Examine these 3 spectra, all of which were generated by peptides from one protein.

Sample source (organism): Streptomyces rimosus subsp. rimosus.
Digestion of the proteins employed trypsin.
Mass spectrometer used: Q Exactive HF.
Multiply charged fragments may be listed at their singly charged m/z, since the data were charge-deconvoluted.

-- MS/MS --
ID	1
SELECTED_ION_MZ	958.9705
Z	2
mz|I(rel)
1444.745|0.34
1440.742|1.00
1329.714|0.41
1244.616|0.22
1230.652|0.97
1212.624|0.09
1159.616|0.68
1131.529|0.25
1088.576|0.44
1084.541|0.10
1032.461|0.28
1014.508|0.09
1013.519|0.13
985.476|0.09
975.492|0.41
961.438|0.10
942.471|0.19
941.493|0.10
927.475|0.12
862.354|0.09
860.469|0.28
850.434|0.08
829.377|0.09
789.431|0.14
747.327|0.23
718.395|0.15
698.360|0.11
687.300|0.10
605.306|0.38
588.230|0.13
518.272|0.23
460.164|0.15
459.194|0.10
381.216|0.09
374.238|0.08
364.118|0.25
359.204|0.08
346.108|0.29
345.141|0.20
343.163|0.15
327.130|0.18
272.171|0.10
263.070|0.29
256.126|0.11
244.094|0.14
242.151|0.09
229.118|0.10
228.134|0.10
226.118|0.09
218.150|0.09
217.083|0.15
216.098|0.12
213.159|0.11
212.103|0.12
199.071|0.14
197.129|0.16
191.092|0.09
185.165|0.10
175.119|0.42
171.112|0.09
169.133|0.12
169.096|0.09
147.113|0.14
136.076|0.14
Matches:
1. GASEQDVAALDAALSHYAK, probability 0.99
Identified fragments: y1 at 147.113; y2 at 218.150; y3 at 381.216; y4 at 518.272; y5 at 605.306; y6 at 718.395; y7 at 789.431; y8 at 860.469; y9 at 975.492; y10 at 1088.576; y11 at 1159.616; y12 at 1230.652; y13 at 1329.714; y14 at 1444.745; b3 at 216.098; b4 at 345.141; b6 at 588.230; b7 at 687.300; b9 at 829.377; b10 at 942.471; y12-H2O at 1212.624; b4-H2O at 327.130; VA internal at 171.112; SE-H2O internal at 199.071; SE internal at 217.083; LD internal at 229.118; VAA internal at 242.151; QD internal at 244.094; QDV internal at 343.163; Imm-Y at 136.076

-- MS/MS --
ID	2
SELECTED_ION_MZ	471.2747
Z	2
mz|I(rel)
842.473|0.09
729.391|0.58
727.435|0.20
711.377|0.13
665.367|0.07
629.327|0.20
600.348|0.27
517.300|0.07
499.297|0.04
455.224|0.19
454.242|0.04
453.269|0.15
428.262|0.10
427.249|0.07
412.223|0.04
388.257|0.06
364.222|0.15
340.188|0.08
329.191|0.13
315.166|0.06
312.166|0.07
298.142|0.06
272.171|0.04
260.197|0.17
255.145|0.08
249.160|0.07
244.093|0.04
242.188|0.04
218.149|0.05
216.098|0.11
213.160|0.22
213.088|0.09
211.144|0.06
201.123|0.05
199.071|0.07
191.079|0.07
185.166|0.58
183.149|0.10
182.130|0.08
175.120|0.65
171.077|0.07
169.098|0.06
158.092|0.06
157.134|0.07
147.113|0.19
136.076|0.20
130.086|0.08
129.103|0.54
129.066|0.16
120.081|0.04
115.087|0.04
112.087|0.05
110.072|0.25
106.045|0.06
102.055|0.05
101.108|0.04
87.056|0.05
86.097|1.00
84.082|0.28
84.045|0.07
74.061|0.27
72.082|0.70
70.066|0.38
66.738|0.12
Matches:
1. VLETAVGPR, probability 0.99
Identified fragments: y1 at 175.120; y2 at 272.171; y3 at 329.191; y4 at 428.262; y5 at 499.297; y6 at 600.348; y7 at 729.391; y8 at 842.473; b2 at 213.160; y1-NH3 at 158.092; y2-NH3 at 255.145; y3-NH3 at 312.166; y7-H2O at 711.377; a2 at 185.166; Imm-P at 70.066; Imm-V at 72.082; Imm-T at 74.061; Imm-E-H2O at 84.045; Imm-L/I at 86.097; Imm-E at 102.055; Imm-R-NH3 at 112.087

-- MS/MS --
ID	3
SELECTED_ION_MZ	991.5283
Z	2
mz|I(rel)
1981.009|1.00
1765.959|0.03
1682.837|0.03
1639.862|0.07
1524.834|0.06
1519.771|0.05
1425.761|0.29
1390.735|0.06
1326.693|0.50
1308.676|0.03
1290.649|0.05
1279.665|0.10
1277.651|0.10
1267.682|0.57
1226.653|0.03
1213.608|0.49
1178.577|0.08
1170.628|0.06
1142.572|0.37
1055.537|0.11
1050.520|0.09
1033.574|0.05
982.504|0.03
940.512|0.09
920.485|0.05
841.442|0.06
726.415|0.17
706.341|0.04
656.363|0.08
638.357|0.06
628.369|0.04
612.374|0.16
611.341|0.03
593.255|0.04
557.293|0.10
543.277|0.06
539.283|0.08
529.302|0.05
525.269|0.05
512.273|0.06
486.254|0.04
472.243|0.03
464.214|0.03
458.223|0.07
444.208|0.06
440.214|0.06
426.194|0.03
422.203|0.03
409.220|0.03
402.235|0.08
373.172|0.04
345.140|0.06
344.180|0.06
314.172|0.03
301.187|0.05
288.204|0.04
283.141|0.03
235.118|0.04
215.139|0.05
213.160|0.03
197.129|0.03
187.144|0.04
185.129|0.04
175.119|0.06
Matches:
1. LAGTDVVLASDVDNPLTGPK, probability 0.99
Identified fragments: y3 at 301.187; y4 at 402.235; y6 at 612.374; y7 at 726.415; y8 at 841.442; y9 at 940.512; y10 at 1055.537; y11 at 1142.572; y12 at 1213.608; y13 at 1326.693; y14 at 1425.761; y15 at 1524.834; y16 at 1639.862; b2 at 185.129; b5 at 458.223; b6 at 557.293; b7 at 656.363; y13-H2O at 1308.676; b5-H2O at 440.214; b6-H2O at 539.283; b7-H2O at 638.357; a6 at 529.302; a7 at 628.369; LT-CO internal at 187.144; LT-H2O internal at 197.129; VL internal at 213.160; LT internal at 215.139; DVV internal at 314.172; AGTD internal at 345.140; GTDV internal at 373.172

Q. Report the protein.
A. Glycerate 2-kinase (garK, A0ABY3YVX4).

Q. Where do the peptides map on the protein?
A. LAGTDVVLASDVDNPLTGPK (179-198), GASEQDVAALDAALSHYAK (209-227), VLETAVGPR (228-236).

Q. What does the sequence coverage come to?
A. Sequence coverage is 13% (48 of 374 residues).